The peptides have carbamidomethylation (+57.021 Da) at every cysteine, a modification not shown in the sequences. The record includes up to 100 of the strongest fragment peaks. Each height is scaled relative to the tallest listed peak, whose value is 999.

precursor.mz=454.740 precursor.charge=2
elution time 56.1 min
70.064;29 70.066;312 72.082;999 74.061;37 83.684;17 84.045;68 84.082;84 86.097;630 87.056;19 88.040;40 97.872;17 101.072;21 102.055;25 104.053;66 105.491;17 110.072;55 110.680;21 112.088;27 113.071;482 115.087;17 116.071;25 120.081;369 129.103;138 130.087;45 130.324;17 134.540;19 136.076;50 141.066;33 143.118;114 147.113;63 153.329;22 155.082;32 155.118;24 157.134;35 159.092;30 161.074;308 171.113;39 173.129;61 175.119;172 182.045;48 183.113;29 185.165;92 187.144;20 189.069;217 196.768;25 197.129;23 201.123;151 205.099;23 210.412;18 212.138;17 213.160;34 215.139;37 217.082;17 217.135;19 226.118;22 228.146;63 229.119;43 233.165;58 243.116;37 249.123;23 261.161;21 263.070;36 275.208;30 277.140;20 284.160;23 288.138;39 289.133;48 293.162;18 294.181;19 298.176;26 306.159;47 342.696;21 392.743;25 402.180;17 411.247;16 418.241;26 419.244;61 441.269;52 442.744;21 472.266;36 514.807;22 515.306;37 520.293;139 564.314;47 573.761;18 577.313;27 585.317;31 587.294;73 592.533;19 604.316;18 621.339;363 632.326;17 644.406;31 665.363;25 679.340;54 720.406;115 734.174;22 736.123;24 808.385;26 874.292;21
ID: GMVTTLMR
Reliability: 99%
Competing matches: none
Formula: C37H69N11O11S2
Explained intensity: 49%
Bond coverage: 6 of 7
Protein match: Mitochondrial basic amino acids transporter (A0A8P4GM66)
Protein's organism: Dicentrarchus labrax
Measured neutral mass: 907.465 Da
Order taken from the database: G1-M2
Ion assignments:
175.119 → y1 +R
306.159 → y2 +M
419.244 → y3 +L
520.293 → y4 +T
621.339 → y5 +T
720.406 → y6 +V
189.069 → b2 +GM
288.138 → b3 +V
289.133 → y2-NH3
604.316 → y5-NH3
161.074 → a2
173.129 → int(VT-CO)
183.113 → int(VT-H2O)
187.144 → int(TL-CO)
197.129 → int(TL-H2O)
201.123 → int(VT)
215.139 → int(TL)
72.082 → Imm-V
74.061 → Imm-T
86.097 → Imm-L/I
104.053 → Imm-M
112.088 → Imm-R-NH3

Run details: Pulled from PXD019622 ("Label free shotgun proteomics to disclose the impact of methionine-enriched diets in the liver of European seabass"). This sample is of Dicentrarchus labrax origin. The sample: material: liver; time: 85 days of feeding. Protease: trypsin. Instrument = Q Exactive.